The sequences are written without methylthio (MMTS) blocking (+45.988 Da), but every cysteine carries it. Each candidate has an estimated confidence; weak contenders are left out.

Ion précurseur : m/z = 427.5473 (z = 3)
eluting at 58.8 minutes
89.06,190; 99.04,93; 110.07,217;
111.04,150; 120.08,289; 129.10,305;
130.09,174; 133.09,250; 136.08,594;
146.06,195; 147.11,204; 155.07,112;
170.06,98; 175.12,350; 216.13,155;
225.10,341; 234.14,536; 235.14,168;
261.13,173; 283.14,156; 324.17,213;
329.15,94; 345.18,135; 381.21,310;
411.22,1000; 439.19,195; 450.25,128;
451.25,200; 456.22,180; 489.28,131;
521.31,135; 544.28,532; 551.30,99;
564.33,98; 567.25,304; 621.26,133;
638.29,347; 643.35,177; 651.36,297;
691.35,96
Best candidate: SHVDQAVYFSK
P(correct): 99%
Next best: none close
Mass error: +0.3 ppm | Matched intensity: 53% | Bonds covered: 9 of 10 | From protein: Nucleoporin NUP133 (NUP133, P36161) | Organism: Saccharomyces cerevisiae | Observed mass: 1279.620 Da | Order not shown by the fragments: S1-H2
Matched peaks:
89.06,190 unknown; 99.04,93 unknown; 110.07,217 immonium H;
111.04,150 unknown; 120.08,289 immonium F; 129.10,305 y1-H2O;
130.09,174 y1-NH3; 133.09,250 unknown; 136.08,594 immonium Y;
146.06,195 unknown; 147.11,204 y1; 155.07,112 unknown;
170.06,98 unknown; 175.12,350 unknown; 216.13,155 y2-H2O;
225.10,341 b2; 234.14,536 y2; 235.14,168 unknown;
261.13,173 unknown; 283.14,156 unknown; 324.17,213 b3;
329.15,94 unknown; 345.18,135 unknown; 381.21,310 y3;
411.22,1000 unknown; 439.19,195 b4; 450.25,128 unknown;
451.25,200 unknown; 456.22,180 unknown; 489.28,131 unknown;
521.31,135 unknown; 544.28,532 y4; 551.30,99 unknown;
564.33,98 unknown; 567.25,304 b5; 621.26,133 b6-NH3;
638.29,347 b6; 643.35,177 y5; 651.36,297 unknown;
691.35,96 unknown

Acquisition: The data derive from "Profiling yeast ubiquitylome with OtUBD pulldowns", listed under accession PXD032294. Origin (species): Saccharomyces cerevisiae. Recorded for this sample: material: whole cell lysate, affinity pulldown eluate; medium: YPD; time: mid-exponential phase. Proteolytic enzyme: trypsin. Source instrument: Q Exactive.